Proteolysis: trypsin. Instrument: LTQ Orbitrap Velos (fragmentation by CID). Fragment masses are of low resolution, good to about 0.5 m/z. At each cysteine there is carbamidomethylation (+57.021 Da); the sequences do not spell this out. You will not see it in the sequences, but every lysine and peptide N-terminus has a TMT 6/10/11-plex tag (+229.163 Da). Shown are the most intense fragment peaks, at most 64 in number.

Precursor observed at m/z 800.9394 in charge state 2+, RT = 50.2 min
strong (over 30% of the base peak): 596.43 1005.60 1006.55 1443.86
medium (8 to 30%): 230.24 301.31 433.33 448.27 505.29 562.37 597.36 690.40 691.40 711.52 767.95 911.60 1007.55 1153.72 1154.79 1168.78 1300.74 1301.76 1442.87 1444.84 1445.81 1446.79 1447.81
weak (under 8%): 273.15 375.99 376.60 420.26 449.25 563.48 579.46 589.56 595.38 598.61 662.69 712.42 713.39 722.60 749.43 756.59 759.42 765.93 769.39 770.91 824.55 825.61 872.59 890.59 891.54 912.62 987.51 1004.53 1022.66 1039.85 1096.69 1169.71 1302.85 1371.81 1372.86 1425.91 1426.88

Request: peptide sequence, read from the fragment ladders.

At charge 2+, a precursor m/z of 800.9394 gives a neutral mass of 1599.864 Da.

Starting from water plus a proton (19.018), the y series reads from the C-terminus:
y2 433.33: +414.31 = a gap that fits G + K(+229.16) (order open)
y3 596.43: +163.10 = Y
y4 711.52: +115.09 = D
y5 824.55: +113.03 = L/I
y6 911.60: +87.05 = S
y8 1096.69: +185.09 = a gap that fits A + N, or G + Q (order open)
y9 1153.72: +57.03 = G
y10 1300.74: +147.02 = F
From the end of the y ladder to the whole peptide (MH+): 300.13 = A with the terminal +229.16

From a start of one proton (1.007), the b ions read from the N-terminal end:
b1 301.31: +300.30 = A with the terminal +229.16
b2 448.27: +146.96 = F
b3 505.29: +57.02 = G
b4 562.37: +57.08 = G
b5 690.40: +128.03 = Q
b7 890.59: +200.19 = a gap that fits A + E, or L/I + S, or T + V (order open)
b8 1005.60: +115.01 = D
b9 1168.78: +163.18 = Y
From the final b ion to the whole peptide (MH+ minus water): 414.08 = a gap that fits G + K(+229.16) (order open)

Partial sequence: AFGGQSLDY<gap 414.31>. L is written for L/I.

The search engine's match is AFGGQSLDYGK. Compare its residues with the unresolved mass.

GK(+229.16) accounts for the 414.31 gap (calc. 414.279).
Its calculated mass is 1599.866 Da, and the precursor gives 1599.864.

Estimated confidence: 99%
Peak labels: [(301.31, "b1"), (420.26, "a2"), (433.33, "y2"), (448.27, "b2"), (449.25, "b2 isotope"), (505.29, "b3"), (562.37, "b4"), (563.48, "b4 isotope"), (579.46, "y3-NH3"), (596.43, "y3"), (597.36, "y3 isotope"), (690.40, "b5"), (691.40, "b5 isotope"), (711.52, "y4"), (712.42, "y4 isotope"), (749.43, "a6"), (759.42, "b6-H2O"), (824.55, "y5"), (825.61, "y5 isotope"), (872.59, "b7-H2O"), (890.59, "b7"), (911.60, "y6"), (912.62, "y6 isotope"), (987.51, "b8-H2O"), (1005.60, "b8"), (1006.55, "b8 isotope"), (1022.66, "y7-NH3"), (1096.69, "y8"), (1153.72, "y9"), (1154.79, "y9 isotope"), (1168.78, "b9"), (1169.71, "b9 isotope"), (1300.74, "y10")]